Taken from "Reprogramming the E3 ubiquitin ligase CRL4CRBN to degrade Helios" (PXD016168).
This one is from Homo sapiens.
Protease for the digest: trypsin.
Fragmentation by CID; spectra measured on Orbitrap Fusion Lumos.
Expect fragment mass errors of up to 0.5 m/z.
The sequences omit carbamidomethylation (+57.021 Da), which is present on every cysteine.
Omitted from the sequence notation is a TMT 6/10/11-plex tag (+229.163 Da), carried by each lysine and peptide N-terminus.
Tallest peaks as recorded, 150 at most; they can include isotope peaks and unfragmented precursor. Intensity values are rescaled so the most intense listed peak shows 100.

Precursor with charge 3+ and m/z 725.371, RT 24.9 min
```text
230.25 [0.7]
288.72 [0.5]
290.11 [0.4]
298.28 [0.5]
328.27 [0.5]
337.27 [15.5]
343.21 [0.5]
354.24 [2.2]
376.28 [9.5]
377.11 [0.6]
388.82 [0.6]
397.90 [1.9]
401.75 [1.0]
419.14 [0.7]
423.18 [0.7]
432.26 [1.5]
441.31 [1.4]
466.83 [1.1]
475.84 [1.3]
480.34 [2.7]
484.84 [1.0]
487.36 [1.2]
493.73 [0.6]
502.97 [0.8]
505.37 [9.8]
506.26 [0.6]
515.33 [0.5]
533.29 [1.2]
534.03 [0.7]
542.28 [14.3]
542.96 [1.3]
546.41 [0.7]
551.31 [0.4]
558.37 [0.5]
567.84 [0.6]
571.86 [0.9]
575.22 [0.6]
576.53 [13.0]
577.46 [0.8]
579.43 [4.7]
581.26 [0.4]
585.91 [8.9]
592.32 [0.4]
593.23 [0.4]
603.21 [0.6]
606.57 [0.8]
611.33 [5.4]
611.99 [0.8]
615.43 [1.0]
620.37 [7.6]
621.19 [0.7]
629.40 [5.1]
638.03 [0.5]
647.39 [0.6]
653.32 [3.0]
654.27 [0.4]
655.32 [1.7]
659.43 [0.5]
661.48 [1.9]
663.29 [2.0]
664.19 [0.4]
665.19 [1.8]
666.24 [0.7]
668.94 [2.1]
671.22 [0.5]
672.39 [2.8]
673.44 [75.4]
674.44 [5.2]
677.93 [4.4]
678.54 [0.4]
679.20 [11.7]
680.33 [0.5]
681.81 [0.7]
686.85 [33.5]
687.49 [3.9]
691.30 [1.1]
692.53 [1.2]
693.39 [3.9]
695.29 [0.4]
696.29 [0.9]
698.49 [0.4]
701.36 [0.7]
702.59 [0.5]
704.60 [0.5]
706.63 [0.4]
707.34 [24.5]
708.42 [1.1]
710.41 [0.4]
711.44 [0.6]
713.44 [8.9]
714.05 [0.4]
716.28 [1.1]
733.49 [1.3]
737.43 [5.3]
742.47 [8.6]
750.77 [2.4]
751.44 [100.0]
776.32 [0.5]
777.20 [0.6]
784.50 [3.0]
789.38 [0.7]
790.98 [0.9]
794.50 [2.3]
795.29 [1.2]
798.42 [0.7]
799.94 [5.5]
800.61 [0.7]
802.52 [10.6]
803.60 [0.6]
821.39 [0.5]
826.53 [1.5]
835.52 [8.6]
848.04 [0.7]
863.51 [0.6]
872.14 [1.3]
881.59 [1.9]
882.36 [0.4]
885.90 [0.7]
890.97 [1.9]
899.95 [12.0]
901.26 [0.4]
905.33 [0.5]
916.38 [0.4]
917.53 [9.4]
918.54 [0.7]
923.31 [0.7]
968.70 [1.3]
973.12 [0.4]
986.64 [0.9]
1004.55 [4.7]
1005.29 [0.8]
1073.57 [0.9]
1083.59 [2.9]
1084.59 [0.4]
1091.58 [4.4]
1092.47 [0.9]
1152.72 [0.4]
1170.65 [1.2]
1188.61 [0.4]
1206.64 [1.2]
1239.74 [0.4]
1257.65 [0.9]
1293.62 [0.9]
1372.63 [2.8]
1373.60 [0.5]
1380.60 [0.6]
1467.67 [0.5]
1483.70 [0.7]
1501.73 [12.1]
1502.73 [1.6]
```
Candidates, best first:
- IHVQSSSDSSDEPAEK: confident
Mods: only the fixed ones; Calculated mass: 2173.0905 Da; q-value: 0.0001; From protein: Cotranscriptional regulator ARB2A (ARB2A, Q8WUF8); Position in protein: 211-226; Protein's organism: Homo sapiens; Precursor neutral mass: 2173.091 Da; Order not fixed by the main ion series: S6-D8
Assigned peaks:
y4 2+ 337.27
b4 2+ 354.24
y1 376.28
y1 13C 377.11
b2 480.34
y2 505.37
y2 13C 506.26
b8 2+ 542.28
y3 576.53
y3 13C 577.46
b3 579.43
b9 2+ 585.91
y15 3+ 611.33
b10-H2O 2+ 620.37
b10 2+ 629.40
y4 673.44
y4 13C 674.44
b11-H2O 2+ 677.93
b11 2+ 686.85
b4 707.34
b4 13C 708.42
b12-H2O 2+ 742.47
b12 2+ 751.44
y5-H2O 784.50
b5 794.50
b13 2+ 799.94
y5 802.52
y5 13C 803.60
b14 2+ 835.52
b15 2+ 899.95
y6 917.53
y6 13C 918.54
y7 1004.55
b8 1083.59
b8 13C 1084.59
y8 1091.58
y8 13C 1092.47
b11 1372.63
b11 13C 1373.60
b12 1501.73
b12 13C 1502.73